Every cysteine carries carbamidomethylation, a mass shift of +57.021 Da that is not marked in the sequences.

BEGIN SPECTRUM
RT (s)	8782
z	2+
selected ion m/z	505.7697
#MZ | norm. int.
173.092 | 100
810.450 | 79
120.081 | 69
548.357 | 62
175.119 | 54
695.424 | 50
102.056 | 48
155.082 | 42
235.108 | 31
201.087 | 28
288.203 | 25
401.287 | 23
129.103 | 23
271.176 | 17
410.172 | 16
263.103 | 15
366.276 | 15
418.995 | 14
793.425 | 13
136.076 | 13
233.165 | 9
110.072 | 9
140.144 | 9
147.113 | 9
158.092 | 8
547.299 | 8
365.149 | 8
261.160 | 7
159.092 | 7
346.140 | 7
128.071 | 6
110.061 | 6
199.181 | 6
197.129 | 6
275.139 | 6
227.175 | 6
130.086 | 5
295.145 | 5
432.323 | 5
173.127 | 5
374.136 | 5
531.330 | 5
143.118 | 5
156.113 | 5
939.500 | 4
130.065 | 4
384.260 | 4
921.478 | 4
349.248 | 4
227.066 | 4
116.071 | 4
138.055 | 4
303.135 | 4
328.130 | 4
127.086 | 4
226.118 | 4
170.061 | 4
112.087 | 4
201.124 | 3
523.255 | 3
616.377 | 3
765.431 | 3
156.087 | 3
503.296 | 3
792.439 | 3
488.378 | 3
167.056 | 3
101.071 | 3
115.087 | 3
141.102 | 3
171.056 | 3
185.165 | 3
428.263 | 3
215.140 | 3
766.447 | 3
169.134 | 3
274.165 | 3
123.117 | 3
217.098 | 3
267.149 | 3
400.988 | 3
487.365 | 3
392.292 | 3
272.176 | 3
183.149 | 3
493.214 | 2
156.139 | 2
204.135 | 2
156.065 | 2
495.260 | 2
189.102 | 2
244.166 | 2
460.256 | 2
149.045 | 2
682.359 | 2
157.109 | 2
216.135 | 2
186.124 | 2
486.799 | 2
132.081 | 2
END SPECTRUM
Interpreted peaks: 175.12: y1, 288.20: y2, 401.29: y3, 548.36: y4, 695.42: y5, 810.45: y6, 939.50: y7, 201.09: b2, 157.11: y1-H2O, 158.09: y1-NH3, 271.18: y2-NH3, 384.26: y3-NH3, 531.33: y4-NH3, 793.43: y6-NH3, 921.48: y7-H2O, 173.09: a2, 199.18: int(IL-CO), 227.18: int(IL), 233.17: int(FI-CO), 235.11: int(N[+0.9840]F-CO), 261.16: int(FI), 263.10: int(N[+0.9840]F), 267.15: int(FF-CO), 295.15: int(FF), 410.17: int(N[+0.9840]FF), 523.26: int(N[+0.9840]FFI), 102.06: immonium E, 112.09: immonium R-NH3, 120.08: immonium F
Plausible peptides:
#1 AEN[+0.9840]FFILR, 99%
Modifications: deamidation on N3
Formula: C48H71N11O13
Bond coverage: 7 of 7
Protein: Actin-related protein 2/3 complex subunit 4 (ARPC4, P59998)
Residues: 98-105
Taxon: Homo sapiens
Precursor neutral mass: 1009.525 Da
Stretches of unproven order: none

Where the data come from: Species: Homo sapiens. Sample details: material: peripheral blood mononuclear cells; treatment: untreated control; extract: nuclear proteins; method: Q Exactive LC-MS/MS. Proteolysis: trypsin. Fragmentation used: HCD.